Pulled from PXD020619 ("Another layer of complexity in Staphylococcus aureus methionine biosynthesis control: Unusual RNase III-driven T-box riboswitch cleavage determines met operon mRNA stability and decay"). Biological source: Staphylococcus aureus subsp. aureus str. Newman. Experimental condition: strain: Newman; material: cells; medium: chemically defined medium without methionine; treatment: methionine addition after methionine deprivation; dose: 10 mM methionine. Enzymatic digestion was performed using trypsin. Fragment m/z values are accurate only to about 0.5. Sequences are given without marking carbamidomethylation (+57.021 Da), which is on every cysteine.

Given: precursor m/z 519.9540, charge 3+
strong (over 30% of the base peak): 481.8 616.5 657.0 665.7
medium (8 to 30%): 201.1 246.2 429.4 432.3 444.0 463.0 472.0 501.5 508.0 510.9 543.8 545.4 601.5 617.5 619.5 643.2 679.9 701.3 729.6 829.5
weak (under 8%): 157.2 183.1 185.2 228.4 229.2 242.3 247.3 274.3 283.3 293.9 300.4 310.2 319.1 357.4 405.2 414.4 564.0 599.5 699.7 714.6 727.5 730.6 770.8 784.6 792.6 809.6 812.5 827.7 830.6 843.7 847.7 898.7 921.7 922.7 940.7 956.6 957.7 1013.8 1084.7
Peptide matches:
1. DLKDNDKLALGEVK - 0.50
2. DLKDNDKIALGEVK - 0.50
I/L variants: identical fragment masses.
Precursor neutral mass: 1556.840 Da
What each peak is, assuming the first:
| m/z | ion |
|---|---|
| 246.2 | y2 |
| 432.3 | y4 |
| 545.4 | y5 |
| 616.5 | y6 |
| 729.6 | y7 |
| 429.4 | y8++ |
| 543.8 | y10++ |
| 601.5 | y11++ |
| 665.7 | y12++ |
| 444.0 | y12+++ |
| 481.8 | y13+++ |
| 229.2 | b2 |
| 701.3 | b6 |
| 829.5 | b7 |
| 472.0 | b8++ |
| 564.0 | b10++ |
| 657.0 | b12++ |
| 414.4 | y4-H2O |
| 599.5 | y6-NH3 |
| 463.0 | b8-H2O++ |
| 201.1 | a2 |
| 617.5 | y6 iso1 |
| 730.6 | y7 iso1 |
| 830.6 | b7 iso1 |